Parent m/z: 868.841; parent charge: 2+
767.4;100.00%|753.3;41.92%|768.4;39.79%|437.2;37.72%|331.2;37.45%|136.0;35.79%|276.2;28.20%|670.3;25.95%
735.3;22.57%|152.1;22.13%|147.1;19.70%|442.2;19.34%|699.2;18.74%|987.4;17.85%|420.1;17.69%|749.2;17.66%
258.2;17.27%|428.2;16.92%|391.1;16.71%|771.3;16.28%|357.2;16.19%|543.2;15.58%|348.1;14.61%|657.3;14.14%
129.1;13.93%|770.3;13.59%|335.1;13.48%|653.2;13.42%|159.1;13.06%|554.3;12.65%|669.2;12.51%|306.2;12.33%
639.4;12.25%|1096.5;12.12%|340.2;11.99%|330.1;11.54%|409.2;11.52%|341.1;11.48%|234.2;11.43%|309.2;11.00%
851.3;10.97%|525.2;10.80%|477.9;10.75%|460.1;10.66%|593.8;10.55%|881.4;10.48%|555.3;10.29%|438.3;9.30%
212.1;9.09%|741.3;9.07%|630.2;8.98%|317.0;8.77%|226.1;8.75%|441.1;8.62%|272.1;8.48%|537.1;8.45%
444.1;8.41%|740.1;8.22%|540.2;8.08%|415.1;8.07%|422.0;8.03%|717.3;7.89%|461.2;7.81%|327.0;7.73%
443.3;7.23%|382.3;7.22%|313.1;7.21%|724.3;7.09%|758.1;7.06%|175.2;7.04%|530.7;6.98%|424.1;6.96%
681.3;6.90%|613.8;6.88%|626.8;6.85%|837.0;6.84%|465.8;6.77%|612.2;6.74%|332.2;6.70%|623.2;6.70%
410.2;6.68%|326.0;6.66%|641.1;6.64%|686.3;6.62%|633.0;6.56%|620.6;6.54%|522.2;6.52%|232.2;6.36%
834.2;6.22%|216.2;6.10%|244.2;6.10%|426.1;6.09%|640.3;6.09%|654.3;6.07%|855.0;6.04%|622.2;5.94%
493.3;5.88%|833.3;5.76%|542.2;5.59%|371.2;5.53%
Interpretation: DADS(+79.97)GDSQNPPNQPSK (secure, 98%)
Mods: phosphorylation on S4
Chemical formula: C65H102N21O33P
Explained intensity: 31%
Order not fixed by the main ion series: D1-D6, S7-Q8, P11-Q13
What each peak is: 147.1: y1 +K, 234.2: y2 +S, 331.2: y3 +P, 670.3: y6 +PNQ, 767.4: y7 +P, 881.4: y8 +N, 1096.5: y10 +SQ, 641.1: b6, 129.1: y1-H2O, 216.2: y2-H2O, 442.2: y4-NH3, 653.2: y6-NH3, 371.2: b4-H3PO4, 428.2: b5-H3PO4, 543.2: b6-H3PO4, 623.2: b6-H2O, 630.2: b7-H3PO4, 758.1: b8-H3PO4, 159.1: a2, 443.3: y4-NH3 iso1, 654.3: y6-NH3 iso1, 768.4: y7 iso1

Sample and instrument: In terms of species, the sample is from Mus musculus. MS used: Orbitrap Fusion Lumos. Fragments were measured at unit resolution, so match them within 0.5 m/z.